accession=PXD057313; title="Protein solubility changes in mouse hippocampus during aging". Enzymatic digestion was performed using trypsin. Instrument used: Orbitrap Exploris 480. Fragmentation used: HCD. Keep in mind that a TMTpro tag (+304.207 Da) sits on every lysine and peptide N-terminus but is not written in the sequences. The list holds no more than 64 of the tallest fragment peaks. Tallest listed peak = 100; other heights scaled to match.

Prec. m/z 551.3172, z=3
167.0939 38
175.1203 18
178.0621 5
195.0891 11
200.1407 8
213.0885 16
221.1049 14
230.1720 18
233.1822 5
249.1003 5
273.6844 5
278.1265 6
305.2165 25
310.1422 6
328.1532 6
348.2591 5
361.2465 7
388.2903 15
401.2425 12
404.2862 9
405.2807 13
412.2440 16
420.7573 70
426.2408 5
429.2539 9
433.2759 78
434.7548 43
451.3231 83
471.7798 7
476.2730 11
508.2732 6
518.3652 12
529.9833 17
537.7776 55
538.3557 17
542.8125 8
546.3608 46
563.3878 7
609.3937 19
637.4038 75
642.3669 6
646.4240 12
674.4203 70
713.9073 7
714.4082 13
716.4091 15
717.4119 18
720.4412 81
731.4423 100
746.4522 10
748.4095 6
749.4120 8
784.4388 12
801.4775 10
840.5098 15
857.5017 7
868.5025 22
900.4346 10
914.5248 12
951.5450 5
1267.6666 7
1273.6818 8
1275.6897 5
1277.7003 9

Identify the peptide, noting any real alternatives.
QLQGHM[+15.9949]WK, firm, 99%

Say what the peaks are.
y1+ 451.3231
y2+ 637.4038
y3+ 784.4388
b1+ 433.2759
b2+ 546.3608
b3+ 674.4203
b4+ 731.4423
b5+ 868.5025
b5++ 434.7548
b6++ 508.2732
y3-CH4SO+ 720.4412
y4-CH4SO+ 857.5017
y5-CH4SO+ 914.5248
b5-NH3++ 426.2408
b6-CH4SO+ 951.5450
a1+ 405.2807
a2+ 518.3652
a3+ 646.4240
a5+ 840.5098
prec-CH4SO+++ 529.9833
GH-CO internal 167.0939
GH internal 195.0891
cleaved tag 305.2165

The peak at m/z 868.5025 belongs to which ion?
The signal at m/z 868.5025 is annotated b5+: the first 5 residues (QLQGH), charge 1+.